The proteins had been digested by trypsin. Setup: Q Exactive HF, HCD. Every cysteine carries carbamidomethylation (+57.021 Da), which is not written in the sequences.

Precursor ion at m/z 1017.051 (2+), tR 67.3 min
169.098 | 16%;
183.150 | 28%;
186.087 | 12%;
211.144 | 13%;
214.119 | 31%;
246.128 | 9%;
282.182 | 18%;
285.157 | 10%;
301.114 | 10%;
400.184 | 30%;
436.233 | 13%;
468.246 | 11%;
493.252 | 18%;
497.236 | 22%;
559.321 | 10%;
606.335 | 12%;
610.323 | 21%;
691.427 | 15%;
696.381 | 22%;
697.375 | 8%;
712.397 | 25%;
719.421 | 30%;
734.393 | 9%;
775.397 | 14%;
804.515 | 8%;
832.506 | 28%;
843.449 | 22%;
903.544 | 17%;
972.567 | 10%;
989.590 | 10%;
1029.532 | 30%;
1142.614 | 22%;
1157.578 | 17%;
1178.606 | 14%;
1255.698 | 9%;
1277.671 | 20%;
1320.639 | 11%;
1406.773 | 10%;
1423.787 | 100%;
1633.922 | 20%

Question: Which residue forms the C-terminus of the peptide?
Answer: K, that is, lysine.

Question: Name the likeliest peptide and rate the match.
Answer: VNADPIPAIIWFHNGAAVK
Certainty: 0.99

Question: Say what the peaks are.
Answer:
169.098 int(PA)
183.150 int(PI-CO)
186.087 int(NA)
211.144 int(PI)
214.119 b2
282.182 int(IPA)
285.157 b3
301.114 int(NAD)
400.184 b4
497.236 b5
559.321 y6
610.323 b6
696.381 y7
712.397 y13^2
843.449 y8
1029.532 y9
1142.614 y10
1255.698 y11
1406.773 y13-NH3
1423.787 y13
1633.922 y15

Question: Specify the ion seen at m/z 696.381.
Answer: That's y7 at m/z 696.381, in other words the last 7 residues (HNGAAVK), charge 1+.